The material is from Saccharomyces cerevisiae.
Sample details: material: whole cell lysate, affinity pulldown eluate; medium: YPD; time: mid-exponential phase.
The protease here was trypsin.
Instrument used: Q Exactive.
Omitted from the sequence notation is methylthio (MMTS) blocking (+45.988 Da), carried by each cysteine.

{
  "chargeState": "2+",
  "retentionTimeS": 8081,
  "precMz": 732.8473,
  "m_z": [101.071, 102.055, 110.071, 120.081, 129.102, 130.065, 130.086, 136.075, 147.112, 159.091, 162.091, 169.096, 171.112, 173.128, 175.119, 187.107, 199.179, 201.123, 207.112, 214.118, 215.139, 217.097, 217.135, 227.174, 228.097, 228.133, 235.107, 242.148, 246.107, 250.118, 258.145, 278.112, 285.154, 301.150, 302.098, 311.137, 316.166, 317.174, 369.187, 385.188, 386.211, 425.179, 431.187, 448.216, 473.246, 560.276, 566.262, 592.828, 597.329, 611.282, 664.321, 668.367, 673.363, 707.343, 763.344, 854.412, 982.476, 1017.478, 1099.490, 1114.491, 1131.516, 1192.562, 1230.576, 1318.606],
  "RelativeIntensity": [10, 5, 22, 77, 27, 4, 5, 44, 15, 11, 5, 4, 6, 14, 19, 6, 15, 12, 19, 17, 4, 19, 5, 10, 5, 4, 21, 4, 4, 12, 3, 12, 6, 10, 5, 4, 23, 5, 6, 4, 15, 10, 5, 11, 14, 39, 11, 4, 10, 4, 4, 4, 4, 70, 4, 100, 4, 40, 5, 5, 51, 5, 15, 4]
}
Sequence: FSVNYFFSSPNR
Conf.: confident, 99%
Modifications: none; Chemical formula: C69H93N17O19; Calculated monoisotopic mass: 1463.6834 Da; Error: -2.3 ppm; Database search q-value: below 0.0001; Source protein: Cullin-3 (CUL3, P53202); Residues: 632-643; Protein's organism: Saccharomyces cerevisiae
Peaks accounted for:
175.119: y1
386.211: y3
473.246: y4
560.276: y5
707.343: y6
854.412: y7
1017.478: y8
1131.516: y9
566.262: y9(2+)
1230.576: y10
235.107: b2
448.216: b4
611.282: b5
369.187: y3-17
1114.491: y9-17
217.097: b2-18
316.166: b3-18
431.187: b4-17
207.112: a2
169.096: SV-18 internal
187.107: SV internal
214.118: VN internal
250.118: NY-28 internal
278.112: NY internal
301.150: SVN internal
311.137: YF internal
425.179: NYF internal
120.081: imm. F
136.075: imm. Y